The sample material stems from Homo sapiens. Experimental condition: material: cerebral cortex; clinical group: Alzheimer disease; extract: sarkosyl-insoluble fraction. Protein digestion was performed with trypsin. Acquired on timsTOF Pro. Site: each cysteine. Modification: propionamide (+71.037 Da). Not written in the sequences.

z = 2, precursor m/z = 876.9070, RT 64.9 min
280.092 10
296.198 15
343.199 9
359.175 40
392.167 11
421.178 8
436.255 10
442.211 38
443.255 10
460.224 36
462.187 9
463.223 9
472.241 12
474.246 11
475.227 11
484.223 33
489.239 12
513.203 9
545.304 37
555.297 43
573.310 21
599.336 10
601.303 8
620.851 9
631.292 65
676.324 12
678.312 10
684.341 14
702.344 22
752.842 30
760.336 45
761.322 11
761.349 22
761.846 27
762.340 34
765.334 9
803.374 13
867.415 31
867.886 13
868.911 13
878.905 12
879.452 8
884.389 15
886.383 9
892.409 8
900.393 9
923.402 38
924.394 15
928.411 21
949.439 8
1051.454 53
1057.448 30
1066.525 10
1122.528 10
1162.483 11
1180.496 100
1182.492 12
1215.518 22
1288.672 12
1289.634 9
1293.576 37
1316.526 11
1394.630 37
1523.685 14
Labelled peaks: 484.22 -> y3 +CYK | 631.29 -> y4 +F | 760.34 -> y5 +E | 923.40 -> y6 +Y | 1051.45 -> y7 +Q | 1180.50 -> y8 +E | 1293.58 -> y9 +L | 1394.63 -> y10 +T | 761.85 -> y11^2 +Q | 359.18 -> b3 +MVQ | 460.22 -> b4 +T | 573.31 -> b5 +L | 702.34 -> b6 +E | 1122.53 -> b9 +QYE | 1162.48 -> y8-H2O | 752.84 -> y11-H2O^2 | 442.21 -> b4-H2O | 555.30 -> b5-H2O | 684.34 -> b6-H2O | 867.89 -> p-H2O^2 | 343.20 -> int QTL | 472.24 -> int QTLE
Ranking: {"MVQTLEQYEFCYK": 0.99}
Mods: only the fixed ones
Molecular formula: C79H117N17O24S2
Calculated monoisotopic mass: 1751.7899 Da
Bonds covered: 9 of 12
Precursor neutral mass: 1751.799 Da
Cleavage: one end was not made by the enzyme